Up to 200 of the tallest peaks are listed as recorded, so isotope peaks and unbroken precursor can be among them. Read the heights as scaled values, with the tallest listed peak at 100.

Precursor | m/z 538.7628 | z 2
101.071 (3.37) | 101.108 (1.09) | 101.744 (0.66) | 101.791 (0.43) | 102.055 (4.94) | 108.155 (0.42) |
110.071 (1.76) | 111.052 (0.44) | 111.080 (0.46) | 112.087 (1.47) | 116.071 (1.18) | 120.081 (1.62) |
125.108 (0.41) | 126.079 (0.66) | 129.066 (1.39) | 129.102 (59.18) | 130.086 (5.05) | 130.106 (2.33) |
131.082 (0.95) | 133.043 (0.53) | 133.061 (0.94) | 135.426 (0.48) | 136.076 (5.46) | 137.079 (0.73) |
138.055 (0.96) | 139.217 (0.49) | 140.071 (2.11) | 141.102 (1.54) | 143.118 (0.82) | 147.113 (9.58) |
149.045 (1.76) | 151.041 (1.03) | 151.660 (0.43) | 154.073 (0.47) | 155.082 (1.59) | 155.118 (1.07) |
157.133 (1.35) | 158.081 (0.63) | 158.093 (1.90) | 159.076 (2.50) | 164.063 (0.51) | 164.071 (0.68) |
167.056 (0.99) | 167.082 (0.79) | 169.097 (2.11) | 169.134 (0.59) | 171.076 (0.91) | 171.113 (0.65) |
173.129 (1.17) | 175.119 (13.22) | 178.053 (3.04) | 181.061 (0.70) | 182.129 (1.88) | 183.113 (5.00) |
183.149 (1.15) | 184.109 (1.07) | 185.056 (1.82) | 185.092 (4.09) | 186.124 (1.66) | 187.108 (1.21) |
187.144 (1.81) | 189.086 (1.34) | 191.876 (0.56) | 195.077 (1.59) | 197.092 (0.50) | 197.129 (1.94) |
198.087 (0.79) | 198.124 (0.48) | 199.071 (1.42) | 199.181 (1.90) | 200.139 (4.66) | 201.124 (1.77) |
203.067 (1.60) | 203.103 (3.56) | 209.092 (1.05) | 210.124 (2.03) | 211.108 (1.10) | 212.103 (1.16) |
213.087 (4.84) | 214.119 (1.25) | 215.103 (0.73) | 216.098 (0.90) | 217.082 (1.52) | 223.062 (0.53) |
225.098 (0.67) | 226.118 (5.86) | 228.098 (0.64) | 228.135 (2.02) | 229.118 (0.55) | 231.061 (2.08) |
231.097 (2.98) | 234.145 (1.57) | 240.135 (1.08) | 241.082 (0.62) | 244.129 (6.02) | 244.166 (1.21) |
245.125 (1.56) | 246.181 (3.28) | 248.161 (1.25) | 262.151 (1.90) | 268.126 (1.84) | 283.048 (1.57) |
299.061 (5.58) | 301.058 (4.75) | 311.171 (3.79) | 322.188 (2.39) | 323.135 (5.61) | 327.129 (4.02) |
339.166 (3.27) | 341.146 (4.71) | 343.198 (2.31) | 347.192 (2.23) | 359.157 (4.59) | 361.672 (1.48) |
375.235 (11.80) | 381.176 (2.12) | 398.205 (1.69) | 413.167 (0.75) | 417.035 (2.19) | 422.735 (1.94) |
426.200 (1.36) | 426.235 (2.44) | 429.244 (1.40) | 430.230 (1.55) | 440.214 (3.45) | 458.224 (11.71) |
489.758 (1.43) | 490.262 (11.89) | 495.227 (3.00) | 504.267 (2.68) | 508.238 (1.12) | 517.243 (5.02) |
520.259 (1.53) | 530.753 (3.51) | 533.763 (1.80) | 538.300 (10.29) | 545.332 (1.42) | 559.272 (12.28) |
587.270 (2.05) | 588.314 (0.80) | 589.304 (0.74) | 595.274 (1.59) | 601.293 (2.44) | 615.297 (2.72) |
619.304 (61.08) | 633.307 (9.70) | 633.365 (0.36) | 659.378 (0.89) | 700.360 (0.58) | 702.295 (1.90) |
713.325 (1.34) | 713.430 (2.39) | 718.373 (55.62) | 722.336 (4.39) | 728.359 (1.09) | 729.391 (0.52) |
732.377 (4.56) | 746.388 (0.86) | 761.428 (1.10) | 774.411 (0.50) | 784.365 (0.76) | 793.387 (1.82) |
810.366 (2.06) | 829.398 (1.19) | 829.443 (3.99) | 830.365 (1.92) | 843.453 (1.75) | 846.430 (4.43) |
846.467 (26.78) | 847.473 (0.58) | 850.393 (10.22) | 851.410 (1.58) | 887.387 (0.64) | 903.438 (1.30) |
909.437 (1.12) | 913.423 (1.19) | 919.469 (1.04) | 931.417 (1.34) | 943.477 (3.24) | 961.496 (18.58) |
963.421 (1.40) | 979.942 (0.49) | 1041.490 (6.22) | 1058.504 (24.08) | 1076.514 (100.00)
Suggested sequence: DDKVEDLSR
Confidence in the match: 99%
Other contenders: n/a
Modifications: none | Calculated monoisotopic mass: 1075.5146 Da | Error: -3.3 ppm | Share of listed intensity explained: 36% | Bond coverage: 8 of 8 | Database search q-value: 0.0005 | Precursor neutral mass: 1075.511 Da | Residues whose order the peaks leave open: none
Peaks accounted for: imm. K at 101.108 | imm. E at 102.055 | imm. R-NH3 at 112.087 | y1-NH3 at 158.093 | y1 at 175.119 | a2 at 203.067 | b2 at 231.061 | y2-NH3 at 245.125 | y2 at 262.151 | b3-H2O at 341.146 | int(DKV) at 343.198 | b3 at 359.157 | y3 at 375.235 | a4 at 430.230 | b4-H2O at 440.214 | b4 at 458.224 | y4 at 490.262 | a5 at 559.272 | b5 at 587.270 | y5-H2O at 601.293 | y5 at 619.304 | y6-H2O at 700.360 | b6 at 702.295 | y6 at 718.373 | y7-NH3 at 829.443 | y7 at 846.467 | y7 iso1 at 847.473 | y8-H2O at 943.477 | y8 at 961.496

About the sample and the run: Sample species: Nicotiana benthamiana. Conditions of this sample: material: leaf nuclear fractions and isolated Cajal bodies; extract: fluorescence-activated sorted nuclei and particles, crosslink reversed; method: label-free, Orbitrap Exploris 480, top20 HCD; pooled peak list. The sample was digested using trypsin. Fragments with a clear isotope pattern were recalculated as singly charged ions.